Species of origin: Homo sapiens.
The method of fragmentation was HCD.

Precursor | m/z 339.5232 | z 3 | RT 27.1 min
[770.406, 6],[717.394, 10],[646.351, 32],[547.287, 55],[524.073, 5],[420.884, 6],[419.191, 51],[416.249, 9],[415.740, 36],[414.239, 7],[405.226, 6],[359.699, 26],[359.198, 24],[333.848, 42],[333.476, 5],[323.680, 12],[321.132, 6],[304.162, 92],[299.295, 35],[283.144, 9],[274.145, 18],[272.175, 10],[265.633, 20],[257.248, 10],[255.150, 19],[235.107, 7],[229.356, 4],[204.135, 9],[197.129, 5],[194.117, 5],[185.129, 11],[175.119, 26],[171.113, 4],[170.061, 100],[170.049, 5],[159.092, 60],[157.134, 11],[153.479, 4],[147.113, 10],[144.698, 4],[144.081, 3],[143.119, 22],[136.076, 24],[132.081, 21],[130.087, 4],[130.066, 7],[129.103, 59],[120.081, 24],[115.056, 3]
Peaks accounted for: 143.119 -> int(AV-CO); 157.134 -> int(LA-CO); 159.092 -> immonium W; 171.113 -> int(AV); 175.119 -> y1; 185.129 -> int(LA); 265.633 -> y4-NH3 2+; 272.175 -> a2; 274.145 -> y4 2+; 304.162 -> y2; 323.680 -> y5 2+; 333.848 -> prec-NH3 3+; 359.198 -> y6 2+; 415.740 -> y7 2+; 419.191 -> y3; 547.287 -> y4; 646.351 -> y5; 717.394 -> y6
First choice: WLAVKDER [99%]
Mods: none
Precursor error: +2.6 ppm
Explained intensity: 54%
Bond coverage: 7 of 7
Taxon: Homo sapiens
Neutral mass: 1015.548 Da
Stretches of unproven order: none